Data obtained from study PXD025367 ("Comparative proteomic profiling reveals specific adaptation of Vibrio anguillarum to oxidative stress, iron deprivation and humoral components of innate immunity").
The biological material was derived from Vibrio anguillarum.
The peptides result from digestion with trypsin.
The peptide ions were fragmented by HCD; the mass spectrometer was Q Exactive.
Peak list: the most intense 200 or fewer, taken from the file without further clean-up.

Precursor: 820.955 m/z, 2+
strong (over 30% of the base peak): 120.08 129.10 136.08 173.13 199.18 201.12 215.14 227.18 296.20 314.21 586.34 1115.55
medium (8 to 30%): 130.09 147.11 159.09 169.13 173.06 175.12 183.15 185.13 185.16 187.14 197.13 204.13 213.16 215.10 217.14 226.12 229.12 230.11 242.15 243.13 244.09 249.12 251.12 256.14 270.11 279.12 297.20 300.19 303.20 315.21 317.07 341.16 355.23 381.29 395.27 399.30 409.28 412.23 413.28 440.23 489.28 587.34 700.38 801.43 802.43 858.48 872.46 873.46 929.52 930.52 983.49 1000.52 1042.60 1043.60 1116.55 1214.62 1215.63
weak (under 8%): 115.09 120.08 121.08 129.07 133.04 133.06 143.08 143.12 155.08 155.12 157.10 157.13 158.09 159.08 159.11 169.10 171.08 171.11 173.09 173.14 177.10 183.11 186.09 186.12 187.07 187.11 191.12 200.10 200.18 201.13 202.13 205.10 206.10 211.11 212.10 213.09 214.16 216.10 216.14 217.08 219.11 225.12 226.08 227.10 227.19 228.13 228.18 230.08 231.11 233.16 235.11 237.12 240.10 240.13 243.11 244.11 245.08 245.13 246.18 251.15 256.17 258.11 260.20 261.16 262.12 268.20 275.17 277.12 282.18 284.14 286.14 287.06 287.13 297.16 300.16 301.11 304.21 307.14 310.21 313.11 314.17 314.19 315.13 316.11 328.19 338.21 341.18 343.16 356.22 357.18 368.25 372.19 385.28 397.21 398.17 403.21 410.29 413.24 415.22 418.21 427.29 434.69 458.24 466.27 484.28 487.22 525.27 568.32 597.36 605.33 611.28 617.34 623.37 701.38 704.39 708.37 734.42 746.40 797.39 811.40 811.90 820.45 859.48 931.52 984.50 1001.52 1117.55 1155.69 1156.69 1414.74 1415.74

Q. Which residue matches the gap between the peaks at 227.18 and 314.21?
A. Subtraction gives 87.03, which matches the residue mass of serine (S) (87.03).

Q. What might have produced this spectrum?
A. LLSIVDQATNPWGVK
Confidence: high

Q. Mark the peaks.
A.
129.10 y1-H2O
130.09 y1-NH3
147.11 y1
155.08 int AT-H2O
157.10 int GV
159.09 imm(W)
173.09 int AT
173.13 int LS-CO
183.11 int LS-H2O
185.16 int IV-CO
187.11 int VD-CO
199.18 a2
200.10 int QA
200.18 a2 13C
201.12 int LS
202.13 int LS 13C
212.10 int NP
213.16 int IV
215.10 int VD
216.10 int TN
227.18 b2
228.18 b2 13C
244.09 int DQ
244.11 int WG
246.18 y2
256.14 int PW-CO
282.18 int SIV-H2O
284.14 int PW
287.13 int ATN
296.20 b3-H2O
297.20 b3-H2O 13C
300.19 int SIV
303.20 y3
304.21 y3 13C
314.21 b3
315.13 int DQA
315.21 b3 13C
328.19 int IVD
341.16 int PWG
343.16 int VDQ
399.30 a4
409.28 b4-H2O
410.29 b4-H2O 13C
413.28 int LSIV
415.22 int SIVD
427.29 b4
440.23 int PWGV
489.28 y4
586.34 y5
587.34 y5 13C
700.38 y6
701.38 y6 13C
801.43 y7
802.43 y7 13C
872.46 y8
873.46 y8 13C
983.49 y9-NH3
1000.52 y9
1001.52 y9 13C
1115.55 y10
1116.55 y10 13C
1117.55 y10 13C2
1214.62 y11
1215.63 y11 13C
1414.74 y13
1415.74 y13 13C

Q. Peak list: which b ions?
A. b2, b3 and b4.

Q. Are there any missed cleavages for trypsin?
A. Zero missed sites.